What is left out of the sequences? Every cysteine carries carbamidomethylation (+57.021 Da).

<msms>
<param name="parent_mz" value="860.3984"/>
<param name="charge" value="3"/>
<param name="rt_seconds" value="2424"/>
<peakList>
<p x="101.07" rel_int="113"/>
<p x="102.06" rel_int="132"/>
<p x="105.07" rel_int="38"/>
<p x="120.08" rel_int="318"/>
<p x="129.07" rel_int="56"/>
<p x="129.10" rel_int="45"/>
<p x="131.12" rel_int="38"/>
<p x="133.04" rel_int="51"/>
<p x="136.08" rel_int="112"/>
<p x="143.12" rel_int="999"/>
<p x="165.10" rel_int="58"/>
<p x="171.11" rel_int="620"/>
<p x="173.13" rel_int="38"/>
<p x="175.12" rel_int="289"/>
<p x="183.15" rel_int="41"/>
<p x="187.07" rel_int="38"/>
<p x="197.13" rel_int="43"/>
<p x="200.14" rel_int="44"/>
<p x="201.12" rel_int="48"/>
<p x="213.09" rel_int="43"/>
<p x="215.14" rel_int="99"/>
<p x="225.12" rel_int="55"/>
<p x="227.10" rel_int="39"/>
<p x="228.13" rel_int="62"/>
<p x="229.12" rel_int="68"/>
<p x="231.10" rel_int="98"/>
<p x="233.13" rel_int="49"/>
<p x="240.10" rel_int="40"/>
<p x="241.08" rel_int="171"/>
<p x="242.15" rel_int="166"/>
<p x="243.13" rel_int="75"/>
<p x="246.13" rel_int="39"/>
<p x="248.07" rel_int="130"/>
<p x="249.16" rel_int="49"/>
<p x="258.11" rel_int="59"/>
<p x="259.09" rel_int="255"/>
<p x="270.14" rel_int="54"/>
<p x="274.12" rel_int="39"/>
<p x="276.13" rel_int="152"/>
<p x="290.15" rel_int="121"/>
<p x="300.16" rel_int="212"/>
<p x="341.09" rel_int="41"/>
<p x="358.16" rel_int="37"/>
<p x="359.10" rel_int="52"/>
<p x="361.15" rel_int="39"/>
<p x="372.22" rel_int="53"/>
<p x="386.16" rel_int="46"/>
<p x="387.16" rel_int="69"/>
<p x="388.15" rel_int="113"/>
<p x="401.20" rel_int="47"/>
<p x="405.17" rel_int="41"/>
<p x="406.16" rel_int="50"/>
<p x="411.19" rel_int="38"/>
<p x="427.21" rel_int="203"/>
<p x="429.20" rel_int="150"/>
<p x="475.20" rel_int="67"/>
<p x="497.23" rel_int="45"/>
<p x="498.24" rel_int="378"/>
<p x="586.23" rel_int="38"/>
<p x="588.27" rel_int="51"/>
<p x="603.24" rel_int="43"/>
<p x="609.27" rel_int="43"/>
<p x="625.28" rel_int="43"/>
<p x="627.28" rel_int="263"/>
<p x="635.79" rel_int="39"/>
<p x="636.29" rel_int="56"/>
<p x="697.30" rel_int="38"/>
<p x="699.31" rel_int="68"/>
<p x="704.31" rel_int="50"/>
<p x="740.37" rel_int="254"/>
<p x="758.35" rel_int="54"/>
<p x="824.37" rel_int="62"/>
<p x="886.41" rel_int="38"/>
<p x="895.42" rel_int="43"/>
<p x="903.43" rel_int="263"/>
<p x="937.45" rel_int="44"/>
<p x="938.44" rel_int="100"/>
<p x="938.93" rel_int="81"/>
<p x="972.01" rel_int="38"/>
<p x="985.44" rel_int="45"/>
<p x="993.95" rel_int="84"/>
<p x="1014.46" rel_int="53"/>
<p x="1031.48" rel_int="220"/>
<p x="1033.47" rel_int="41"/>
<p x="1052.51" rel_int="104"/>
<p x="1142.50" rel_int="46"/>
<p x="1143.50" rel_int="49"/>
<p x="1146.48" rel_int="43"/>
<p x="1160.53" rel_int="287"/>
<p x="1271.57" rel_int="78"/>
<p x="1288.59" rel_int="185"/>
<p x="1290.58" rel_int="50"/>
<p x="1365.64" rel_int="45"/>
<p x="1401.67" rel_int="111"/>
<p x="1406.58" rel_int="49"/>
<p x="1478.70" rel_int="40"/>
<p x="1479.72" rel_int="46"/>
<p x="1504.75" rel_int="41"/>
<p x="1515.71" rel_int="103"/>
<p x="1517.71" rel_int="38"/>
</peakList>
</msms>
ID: AVEEFQSCLNLQEQYLEAHDR, very strong, 99%
PTMs: only the fixed ones
Explained intensity: 79%
Backbone bonds with an ion: 16 of 20
From protein: Nuclear autoantigenic sperm protein (NASP, P49321)
Residues: 561-581
Organism: Homo sapiens
Precursor neutral mass: 2578.173 Da
Fragment annotation:
143.12,a2
171.11,b2
498.24,y4
120.08,imm. F
175.12,y1
1160.53,y9
627.28,y5
903.43,y7
259.09,int EE
740.37,y6
1031.48,y8
300.16,b3
427.21,y3
1288.59,y10
241.08,int EE-H2O
242.15,int LQ
276.13,int FQ
429.20,b4
102.06,imm. E
248.07,int SC
290.15,y2
101.07,imm. Q
136.08,imm. Y
1401.67,y11
1515.71,y12
938.44,y15++
215.14,int LE-CO
231.10,int EE-CO
993.95,y16-NH3++
1271.57,y10-NH3
243.13,int LE
387.16,int EFQ-H2O
229.12,int VE
475.20,int SCLN
228.13,int LN
258.11,int QE
636.29,y10-NH3++
225.12,int LE-H2O
758.35,y12++
1014.46,y8-NH3
133.04,imm. C(cam)
406.16,int EEF
1143.50,y9-NH3
201.12,int VE-CO
401.20,a4
200.14,int LN-CO
609.27,y5-H2O
405.17,int EFQ
240.10,int QE-H2O
635.79,y10-H2O++
246.13,int CL-CO
274.12,int CL
361.15,int SCL
886.41,y7-NH3
411.19,b4-H2O
358.16,int VEE

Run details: This sample is of Homo sapiens origin. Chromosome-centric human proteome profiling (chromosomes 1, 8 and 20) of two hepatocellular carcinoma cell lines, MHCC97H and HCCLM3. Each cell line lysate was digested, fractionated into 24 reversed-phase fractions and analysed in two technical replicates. Sample details: run type: fraction series; strain: HCCLM3; material: cells; health: hepatocellular carcinoma; method: Q Exactive, data-dependent LC-MS/MS. The method of fragmentation was HCD.